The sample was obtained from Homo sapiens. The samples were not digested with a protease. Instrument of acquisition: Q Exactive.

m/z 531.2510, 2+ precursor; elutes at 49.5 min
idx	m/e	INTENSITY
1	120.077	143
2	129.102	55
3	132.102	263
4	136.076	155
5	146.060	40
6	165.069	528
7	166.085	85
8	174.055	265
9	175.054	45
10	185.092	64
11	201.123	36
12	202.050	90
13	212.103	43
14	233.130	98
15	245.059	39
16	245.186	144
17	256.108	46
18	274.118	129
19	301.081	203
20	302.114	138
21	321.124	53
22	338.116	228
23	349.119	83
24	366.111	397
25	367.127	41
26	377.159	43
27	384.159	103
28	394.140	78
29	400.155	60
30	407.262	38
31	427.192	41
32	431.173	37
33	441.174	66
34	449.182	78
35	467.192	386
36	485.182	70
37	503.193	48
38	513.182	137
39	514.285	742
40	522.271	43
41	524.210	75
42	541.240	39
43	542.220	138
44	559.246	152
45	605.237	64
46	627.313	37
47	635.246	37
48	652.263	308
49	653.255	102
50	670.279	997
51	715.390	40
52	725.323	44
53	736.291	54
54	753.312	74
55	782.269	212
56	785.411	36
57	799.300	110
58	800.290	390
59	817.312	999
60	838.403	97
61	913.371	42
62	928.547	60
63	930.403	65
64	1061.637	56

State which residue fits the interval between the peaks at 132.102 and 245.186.
A residue mass of 113.084, that of leucine or isoleucine (L/I), matches the observed gap of 113.084.

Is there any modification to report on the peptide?
Modified: yes (oxidation on M7).

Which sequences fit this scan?
DPNNTQM(ox)IL
How sure: near certain, 99%

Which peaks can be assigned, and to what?
y1 (132.102) | y2 (245.186) | b4 (441.174) | b5 (542.220) | b6 (670.279) | b7 (817.312) | b8 (930.403) | y7-CH4SO (785.411) | b5-H2O (524.210) | b6-H2O (652.263) | b6-NH3 (653.255) | b7-CH4SO (753.312) | b7-H2O (799.300) | b7-NH3 (800.290) | b8-NH3 (913.371) | a2 (185.092) | internal-PNNT (427.192)

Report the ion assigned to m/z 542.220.
The peak at m/z 542.220 comes from b5, that is, the first 5 residues (DPNNT), charge 1+.

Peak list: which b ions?
b4, b5, b6, b7 and b8.

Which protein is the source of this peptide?
Ral GTPase-activating protein subunit beta (RALGAPB, Q86X10), residues 675 to 683.

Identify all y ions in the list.
y1 and y2.